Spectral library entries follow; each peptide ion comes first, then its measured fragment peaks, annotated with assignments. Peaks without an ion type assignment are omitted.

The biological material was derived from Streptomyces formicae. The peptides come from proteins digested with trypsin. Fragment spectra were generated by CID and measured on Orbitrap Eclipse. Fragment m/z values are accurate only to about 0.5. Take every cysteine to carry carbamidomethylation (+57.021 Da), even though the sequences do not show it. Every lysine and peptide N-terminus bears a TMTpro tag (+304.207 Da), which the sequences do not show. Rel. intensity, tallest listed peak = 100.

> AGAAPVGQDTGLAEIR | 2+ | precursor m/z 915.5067
288.16: I = 5 <y2>
376.18: I = 11 <b1>
433.26: I = 9 <b2>
476.30: I = 6 <a3>
504.32: I = 25 <b3>
575.38: I = 52 <b4>
759.44: I = 52 <y7>
760.32: I = 8 <y7 iso1>
771.46: I = 14 <b6>
906.39: I = 6 <p-H2O²⁺>
1059.54: I = 22 <y10>
1071.57: I = 42 <b9>
1072.52: I = 5 <b9 iso1>
1255.65: I = 100 <y12>
1256.58: I = 15 <y12 iso1>
1326.67: I = 28 <y13>
1342.76: I = 5 <b12>
1397.71: I = 9 <y14>
1413.72: I = 6 <b13>
1454.73: I = 36 <y15>
1455.75: I = 10 <y15 iso1>
1525.77: I = 6 <b14-NH3>
1542.75: I = 18 <b14>
1655.82: I = 8 <b15>
1656.75: I = 5 <b15 iso1>
Confidence in the match: 99%